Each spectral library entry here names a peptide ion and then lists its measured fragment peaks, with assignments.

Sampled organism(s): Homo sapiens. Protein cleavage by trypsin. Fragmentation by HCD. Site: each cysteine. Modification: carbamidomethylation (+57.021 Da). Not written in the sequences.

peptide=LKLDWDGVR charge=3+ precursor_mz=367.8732
103.055 3%
110.072 10%
112.087 3% R-17 immonium
113.108 2%
115.087 3%
116.071 5%
117.115 3%
120.081 32%
129.103 91% internal GV-28
130.050 3%
130.066 57%
130.087 8%
132.081 5%
133.061 2%
136.076 6%
139.087 2%
147.077 2%
147.113 6%
153.110 2%
157.097 5% internal GV
157.134 3%
158.093 12% y_1-17
159.092 40% W immonium
170.060 9%
175.119 39% y_1
183.113 3%
187.087 3%
197.165 5%
199.108 3%
201.124 7% internal LD-28
219.150 2%
221.564 4%
221.577 3%
224.176 4% b_2-18
225.160 4% b_2-17
226.119 5%
229.119 11% internal LD
233.166 4%
235.083 2%
238.635 3%
242.187 9% b_2
244.166 13%
252.171 2%
257.162 2% y_2-17
263.078 3%
268.166 8%
270.182 4%
272.124 2% internal DGV
274.119 4% internal DW-28
274.188 7% y_2
280.105 3%
285.088 3%
294.182 3%
296.173 7%
299.143 2%
302.114 5% internal DW
306.182 3%
308.148 5% y_5-17^2
314.183 4% y_3-17
314.695 6%
331.209 100% y_3
337.260 2% b_3-18
339.203 2%
346.697 4%
349.126 2%
349.158 3%
355.271 4% b_3
357.214 7% internal KLD
360.162 8%
366.218 6%
379.209 2%
383.245 3%
385.208 5%
387.203 2%
398.147 8%
426.141 6%
428.226 11% y_4-18
446.237 39% y_4
470.299 6% b_4
476.263 12%
485.761 3% y_8-18^2
486.257 4% y_8-17^2
488.320 4%
494.766 5% y_8^2
508.291 2%
515.299 3%
543.293 8% internal KLDW
545.215 5%
591.219 2%
614.306 4% y_5-18
620.350 4%
632.316 10% y_5
635.390 2%
636.391 2%
658.320 5%
692.386 3%
729.333 5% y_6-18
747.343 12% y_6
842.415 3% y_7-18
860.429 9% y_7
Match confidence: 99%

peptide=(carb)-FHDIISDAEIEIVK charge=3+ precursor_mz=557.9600
120.081 40% F immonium
129.102 18% y_1-18
130.065 4%
130.086 14% y_1-17
136.076 14%
145.097 4%
147.112 25% y_1
155.081 10%
157.097 8%
157.134 9%
158.092 4%
159.076 10%
159.091 20%
171.113 3%
173.056 8%
173.092 22%
175.119 25%
183.113 3%
183.149 13%
185.128 11%
185.164 7%
187.071 25%
197.128 9%
199.107 11%
199.180 7%
201.086 12%
201.123 13%
203.066 4%
207.113 6%
211.144 8%
215.139 15%
227.102 20%
227.175 4%
229.118 4%
233.165 7%
235.108 8%
243.135 22%
244.128 7%
246.155 6%
246.180 14% y_2
253.093 9%
260.195 4%
261.158 6%
285.133 6%
286.139 16%
288.203 4%
314.170 6% internal AEI
326.171 18%
328.140 11% b_2
330.179 3%
338.133 4%
338.180 7%
340.185 6%
348.192 4%
356.216 8% internal IEI
359.265 6% y_3
364.700 37%
372.176 4% internal EIE
389.212 11%
395.202 15%
400.161 19%
432.311 8%
443.166 54% b_3
446.272 7%
486.289 9%
488.306 17% y_4
502.300 30%
508.286 36%
513.245 3%
514.299 9%
528.257 10% a_4
556.249 52% b_4
601.393 27% y_5
615.352 8% y_11^2
621.370 21%
631.340 27%
633.358 4%
650.346 7%
668.366 9%
669.331 11% b_5
686.388 7%
694.396 6%
699.445 4%
707.380 8%
712.429 9% y_6-18
717.408 13%
728.391 100%
730.435 15% y_6
801.469 11% y_7
807.446 11%
830.497 13%
857.438 12%
858.474 9%
871.395 9% b_7
908.492 10%
916.497 7% y_8
929.566 4%
970.517 7%
1003.526 8% y_9
1264.657 9%
Match confidence: 90%